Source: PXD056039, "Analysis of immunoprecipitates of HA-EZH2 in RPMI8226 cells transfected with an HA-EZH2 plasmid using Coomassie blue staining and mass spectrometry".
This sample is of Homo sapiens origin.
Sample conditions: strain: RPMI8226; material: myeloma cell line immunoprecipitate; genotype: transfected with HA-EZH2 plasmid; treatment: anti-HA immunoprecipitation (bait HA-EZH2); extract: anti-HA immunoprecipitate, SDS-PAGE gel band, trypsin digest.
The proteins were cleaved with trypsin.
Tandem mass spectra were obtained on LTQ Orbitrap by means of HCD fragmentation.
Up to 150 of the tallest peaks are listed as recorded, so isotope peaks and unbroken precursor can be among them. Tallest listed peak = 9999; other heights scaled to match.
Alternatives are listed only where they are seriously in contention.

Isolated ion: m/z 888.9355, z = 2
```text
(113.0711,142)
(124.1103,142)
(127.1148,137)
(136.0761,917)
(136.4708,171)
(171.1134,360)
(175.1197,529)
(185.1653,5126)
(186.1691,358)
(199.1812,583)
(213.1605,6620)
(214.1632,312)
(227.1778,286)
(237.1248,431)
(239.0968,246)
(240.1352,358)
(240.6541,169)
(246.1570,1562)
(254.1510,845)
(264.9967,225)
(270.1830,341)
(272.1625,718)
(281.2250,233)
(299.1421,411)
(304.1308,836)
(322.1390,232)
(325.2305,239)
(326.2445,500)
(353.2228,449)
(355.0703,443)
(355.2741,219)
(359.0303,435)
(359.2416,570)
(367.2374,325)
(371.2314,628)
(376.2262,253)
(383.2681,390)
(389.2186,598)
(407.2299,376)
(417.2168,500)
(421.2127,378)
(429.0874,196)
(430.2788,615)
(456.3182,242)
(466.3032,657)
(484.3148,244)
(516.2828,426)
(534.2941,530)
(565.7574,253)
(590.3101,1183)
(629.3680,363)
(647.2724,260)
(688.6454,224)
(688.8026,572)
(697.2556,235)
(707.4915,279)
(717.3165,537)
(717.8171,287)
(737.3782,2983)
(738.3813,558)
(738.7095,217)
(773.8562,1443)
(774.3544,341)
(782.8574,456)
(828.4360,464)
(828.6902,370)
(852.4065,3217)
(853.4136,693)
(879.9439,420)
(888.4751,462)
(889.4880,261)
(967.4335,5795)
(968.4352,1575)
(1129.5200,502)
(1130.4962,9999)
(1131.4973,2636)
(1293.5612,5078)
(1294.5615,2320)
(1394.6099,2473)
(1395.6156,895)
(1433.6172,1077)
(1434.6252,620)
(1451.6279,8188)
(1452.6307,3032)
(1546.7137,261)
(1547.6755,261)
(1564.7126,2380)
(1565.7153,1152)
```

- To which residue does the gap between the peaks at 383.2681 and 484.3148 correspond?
  Observed 101.0467, residue mass 101.0477, matched to threonine (T).

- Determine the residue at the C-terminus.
  Arginine [R].

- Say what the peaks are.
  immonium Y = 136.0761, internal IG = 171.1134, y1 = 175.1197, a2 = 185.1653, a2 iso1 = 186.1691, internal LI-CO = 199.1812, b2 = 213.1605, b2 iso1 = 214.1632, internal LI = 227.1778, y2 = 246.1570, internal IGT-H2O = 254.1510, internal IGT = 272.1625, internal GTY-H2O = 304.1308, internal GTY = 322.1390, b3 = 326.2445, a4 = 355.2741, y3 = 359.2416, b4 = 383.2681, y4 = 430.2788, a5 = 456.3182, b5-H2O = 466.3032, b5 = 484.3148, y9 2+ = 565.7574, y5 = 590.3101, b6-H2O = 629.3680, y11-H2O 2+ = 688.8026, y12-H2O 2+ = 717.3165, y12-H2O 2+ iso1 = 717.8171, y6 = 737.3782, y6 iso1 = 738.3813, y13-H2O 2+ = 773.8562, y13-H2O 2+ iso1 = 774.3544, y13 2+ = 782.8574, y7 = 852.4065, y7 iso1 = 853.4136, y8 = 967.4335, y8 iso1 = 968.4352, y9 = 1130.4962, y9 iso1 = 1131.4973, y10 = 1293.5612, y10 iso1 = 1294.5615, y11 = 1394.6099, y11 iso1 = 1395.6156, y12-H2O = 1433.6172, y12-H2O iso1 = 1434.6252, y12 = 1451.6279, y12 iso1 = 1452.6307, y13-H2O = 1546.7137, y13-NH3 = 1547.6755, y13 = 1564.7126, y13 iso1 = 1565.7153

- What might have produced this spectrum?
  VLIGTYYDN(+0.98)FC(+57.02)AIAR, probability 0.99